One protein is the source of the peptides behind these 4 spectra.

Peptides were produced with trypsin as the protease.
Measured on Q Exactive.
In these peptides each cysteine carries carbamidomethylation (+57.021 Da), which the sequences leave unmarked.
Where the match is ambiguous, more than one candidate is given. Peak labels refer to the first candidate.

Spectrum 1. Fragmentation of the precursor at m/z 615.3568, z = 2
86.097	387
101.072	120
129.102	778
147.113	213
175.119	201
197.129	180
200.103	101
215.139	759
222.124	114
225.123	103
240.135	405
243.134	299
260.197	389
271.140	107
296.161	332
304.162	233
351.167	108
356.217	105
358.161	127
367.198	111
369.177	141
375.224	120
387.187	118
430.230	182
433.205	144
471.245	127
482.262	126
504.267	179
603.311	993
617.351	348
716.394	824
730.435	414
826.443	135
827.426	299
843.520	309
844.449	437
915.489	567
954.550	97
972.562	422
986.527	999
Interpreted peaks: 147.11 y1 +K; 260.20 y2 +L; 375.22 y3 +D; 504.27 y4 +E; 617.35 y5 +I; 730.44 y6 +L; 843.52 y7 +L; 972.56 y8 +E; 387.19 b3 +EKE; 129.10 y1-H2O; 954.55 y8-H2O; 240.14 b2-H2O; 369.18 b3-H2O; 482.26 b4-H2O; 356.22 internal ELL; 358.16 internal IED; 471.25 internal LIED; 86.10 imm(L/I)
ID: EKELLIEDLK
Probability correct: 0.99
Probable second peptide in the scan: EIAAQLGIEER/2 at m/z 614.83, with 175.12 y1; 243.13 b2; 304.16 y2; 433.21 y3; 603.31 y5; 716.39 y6; 844.45 y7; 915.49 y8; 986.53 y9

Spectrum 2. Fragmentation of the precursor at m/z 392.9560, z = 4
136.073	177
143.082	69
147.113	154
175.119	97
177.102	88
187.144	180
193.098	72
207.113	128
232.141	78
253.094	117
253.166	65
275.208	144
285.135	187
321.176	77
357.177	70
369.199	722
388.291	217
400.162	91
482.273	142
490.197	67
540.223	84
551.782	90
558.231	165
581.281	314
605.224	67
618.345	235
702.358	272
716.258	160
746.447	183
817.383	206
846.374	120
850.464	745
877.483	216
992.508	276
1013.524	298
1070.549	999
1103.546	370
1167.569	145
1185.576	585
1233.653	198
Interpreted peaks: 147.11 y1 +K; 275.21 y2 +K; 388.29 y3 +I; 618.35 y5 +DD; 746.45 y6 +K; 877.48 y7 +M; 992.51 y8 +D; 1233.65 y10 +LQ; 1103.55 y9-NH3; 551.78 y9-H2O^2; 702.36 y12-H2O^2; 207.11 a2; 357.18 internal LQD; 490.20 internal DMKD
ID: FSTLQDMKDDIKK
Probability correct: 0.99
Probable second peptide in the scan: AFHDTGFDGYIRPDHGR/5 at m/z 392.99, with 175.12 y1; 232.14 y2; 369.20 y3; 581.28 y5; 850.46 y7; 1013.52 y8; 1070.55 y9; 1185.58 y10

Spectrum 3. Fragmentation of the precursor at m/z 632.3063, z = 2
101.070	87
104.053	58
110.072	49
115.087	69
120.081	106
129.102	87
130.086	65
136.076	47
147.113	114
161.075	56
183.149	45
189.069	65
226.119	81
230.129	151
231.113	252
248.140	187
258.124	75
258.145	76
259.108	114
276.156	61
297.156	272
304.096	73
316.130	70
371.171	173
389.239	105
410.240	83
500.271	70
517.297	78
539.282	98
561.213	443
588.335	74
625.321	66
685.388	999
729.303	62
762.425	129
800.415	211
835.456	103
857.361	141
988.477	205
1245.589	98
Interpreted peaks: 147.11 y1 +K; 276.16 y2 +E; 389.24 y3 +L; 517.30 y4 +Q; 588.34 y5 +A; 685.39 y6 +P; 800.42 y7 +D; 988.48 y9 +GM; 129.10 y1-H2O; 130.09 y1-NH3; 258.15 y2-H2O; 500.27 y4-NH3; 258.12 b2-H2O; 259.11 b2-NH3; 316.13 b3-NH3; 561.21 b5-H2O; 729.30 b7-H2O; 857.36 b8-H2O; 101.07 a1; 248.14 a2; 161.08 internal GM-CO; 189.07 internal GM; 297.16 internal PAQ; 304.10 internal GMD; 410.24 internal PAQL; 539.28 internal PAQLE; 104.05 imm(M); 120.08 imm(F)
ID: QFGMDPAQLEK
Probability correct: 0.99

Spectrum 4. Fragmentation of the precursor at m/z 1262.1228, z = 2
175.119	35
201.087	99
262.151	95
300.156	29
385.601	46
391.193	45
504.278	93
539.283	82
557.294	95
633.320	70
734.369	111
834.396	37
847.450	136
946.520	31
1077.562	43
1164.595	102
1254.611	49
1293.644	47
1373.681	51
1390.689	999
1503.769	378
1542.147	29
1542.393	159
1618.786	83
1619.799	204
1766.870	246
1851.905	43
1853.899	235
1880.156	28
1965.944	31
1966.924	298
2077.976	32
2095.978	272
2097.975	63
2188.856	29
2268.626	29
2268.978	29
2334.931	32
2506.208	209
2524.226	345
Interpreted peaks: 175.12 y1 +R; 262.15 y2 +S; 391.19 y3 +E; 504.28 y4 +L; 633.32 y5 +E; 734.37 y6 +T; 847.45 y7 +L; 946.52 y8 +V; 1077.56 y9 +M; 1164.60 y10 +S; 1293.64 y11 +E; 1390.69 y12 +P; 1503.77 y13 +L; 1618.79 y14 +D; 1966.92 y17 +NSF; 2095.98 y18 +E; 201.09 b2 +EA; 300.16 b3 +V; 557.29 b5 +KE; 2077.98 y18-H2O; 539.28 b5-H2O
ID: EAVKENSFDLPESMVLTELESR
Probability correct: 0.99

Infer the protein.
Trigger factor (tig, A0AAE6M8H5, Treponema phagedenis).

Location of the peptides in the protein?
FSTLQDMKDDIKK (276-288), EAVKENSFDLPESMVLTELESR (309-330), QFGMDPAQLEK (337-347), EKELLIEDLK (421-430).

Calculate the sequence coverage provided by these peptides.
Coverage 12% (56/463 residues).